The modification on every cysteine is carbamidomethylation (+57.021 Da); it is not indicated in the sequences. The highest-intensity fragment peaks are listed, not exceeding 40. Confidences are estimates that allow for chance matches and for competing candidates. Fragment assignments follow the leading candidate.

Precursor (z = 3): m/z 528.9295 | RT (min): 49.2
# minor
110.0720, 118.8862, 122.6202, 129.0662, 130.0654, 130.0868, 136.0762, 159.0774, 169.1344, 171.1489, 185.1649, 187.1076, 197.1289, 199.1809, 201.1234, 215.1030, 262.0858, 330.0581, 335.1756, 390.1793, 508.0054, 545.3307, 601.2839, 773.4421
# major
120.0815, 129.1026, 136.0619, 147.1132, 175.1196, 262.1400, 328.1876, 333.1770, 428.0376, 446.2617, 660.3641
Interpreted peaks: y1 +K (147.1132) | y2 +D (262.1400) | y3 +A (333.1770) | y4 +I (446.2617) | y5 +V (545.3307) | y6 +D (660.3641) | y7 +I (773.4421) | b2 +M[Oxidation]N (262.0858) | b3 +K (390.1793) | y1-H2O (129.1026) | y1-NH3 (130.0868) | int(IDV) (328.1876)
Assignment: M[Oxidation]NKT[Phospho]QLIDVIADK - almost certain
Modifications: oxidation on M1 and phosphorylation on T4; Formula: C64H114N17O25PS; Mass error: +2.3 ppm; Matched intensity: 42%; Cleavages seen: 9 of 12; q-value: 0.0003; Neutral mass: 1583.767 Da; Order not fixed by the main ion series: M1-N2, T4-L6

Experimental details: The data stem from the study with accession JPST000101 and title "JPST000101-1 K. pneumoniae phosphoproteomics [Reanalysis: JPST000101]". The biological source of the sample is Klebsiella pneumoniae. The sample: extract: phosphopeptide enrichment. The peptides come from proteins digested with trypsin. Run on TripleTOF 5600.